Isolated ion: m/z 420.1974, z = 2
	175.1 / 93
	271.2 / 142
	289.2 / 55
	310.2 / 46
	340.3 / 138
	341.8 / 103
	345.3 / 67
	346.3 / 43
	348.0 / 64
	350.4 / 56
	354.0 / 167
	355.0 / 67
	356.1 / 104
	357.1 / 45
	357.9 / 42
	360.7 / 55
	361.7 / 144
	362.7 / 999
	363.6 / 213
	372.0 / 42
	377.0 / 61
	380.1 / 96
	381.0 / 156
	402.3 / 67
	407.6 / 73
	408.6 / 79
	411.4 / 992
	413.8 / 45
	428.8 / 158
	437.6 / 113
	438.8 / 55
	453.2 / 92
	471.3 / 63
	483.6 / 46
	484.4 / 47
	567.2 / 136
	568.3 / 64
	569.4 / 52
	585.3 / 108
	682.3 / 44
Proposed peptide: GVNGT[+79.9663]RR 85%; or anything else 15%
PTMs: phosphorylation on T5
Chemical formula: C29H55N14O13P
Calculated monoisotopic mass: 838.3811 Da
Mass error: -1.0 ppm
Matched intensity: 31%
Organism: Mus musculus
Observed mass: 838.380 Da
Fragment matches: 411.4 -> prec-H2O^2 | 271.2 -> b3 | 567.2 -> b6-H3PO4 | 585.3 -> y5-H3PO4 | 175.1 -> y1 | 568.3 -> b6-H3PO4 iso1 | 471.3 -> y4-H3PO4 | 310.2 -> b4-H2O

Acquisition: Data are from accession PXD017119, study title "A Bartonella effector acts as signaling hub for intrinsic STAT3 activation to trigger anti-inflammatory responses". Source organism: Mus musculus. Recorded for this sample: strain: JAWS II; extract: TiO2 phosphopeptide enrichment. What were the spectra measured on? LTQ Orbitrap Elite. Low-resolution MS/MS; allow 0.5 m/z on fragment masses.